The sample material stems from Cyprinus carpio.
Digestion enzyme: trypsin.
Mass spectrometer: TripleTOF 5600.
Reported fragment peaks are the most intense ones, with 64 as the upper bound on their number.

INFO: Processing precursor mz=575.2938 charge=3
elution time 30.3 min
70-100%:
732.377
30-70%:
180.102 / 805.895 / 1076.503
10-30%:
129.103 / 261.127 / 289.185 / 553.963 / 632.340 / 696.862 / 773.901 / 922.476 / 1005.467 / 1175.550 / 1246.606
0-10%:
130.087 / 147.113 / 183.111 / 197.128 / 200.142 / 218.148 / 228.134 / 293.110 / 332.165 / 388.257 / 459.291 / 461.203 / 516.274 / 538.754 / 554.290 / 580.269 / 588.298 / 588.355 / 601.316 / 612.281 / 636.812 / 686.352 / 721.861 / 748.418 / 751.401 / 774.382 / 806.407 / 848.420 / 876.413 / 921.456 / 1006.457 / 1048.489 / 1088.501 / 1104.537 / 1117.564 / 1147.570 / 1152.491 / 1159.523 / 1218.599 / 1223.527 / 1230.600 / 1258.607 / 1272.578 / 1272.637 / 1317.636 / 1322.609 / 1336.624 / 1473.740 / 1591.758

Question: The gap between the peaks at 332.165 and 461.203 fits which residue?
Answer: The spacing of 129.038 matches glutamate (E), whose residue mass is 129.043.

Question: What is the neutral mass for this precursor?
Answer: It comes to 1722.860 Da, via (m/z − 1.00728) × 3.

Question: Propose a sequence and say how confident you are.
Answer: IM(ox)AEIRDQYEAVAAK
Confidence in the match: confident

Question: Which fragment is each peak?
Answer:
* 147.113 = y1
* 218.148 = y2
* 289.185 = y3
* 388.257 = y4
* 459.291 = y5
* 751.401 = y7
* 632.340 = y11++
* 696.862 = y12++
* 732.377 = y13++
* 805.895 = y14++
* 261.127 = b2
* 332.165 = b3
* 461.203 = b4
* 1336.624 = b11
* 129.103 = y1-H2O
* 130.087 = y1-NH3
* 773.901 = y14-CH4SO++
* 197.128 = b2-CH4SO
* 553.963 = precursor-CH4SO+++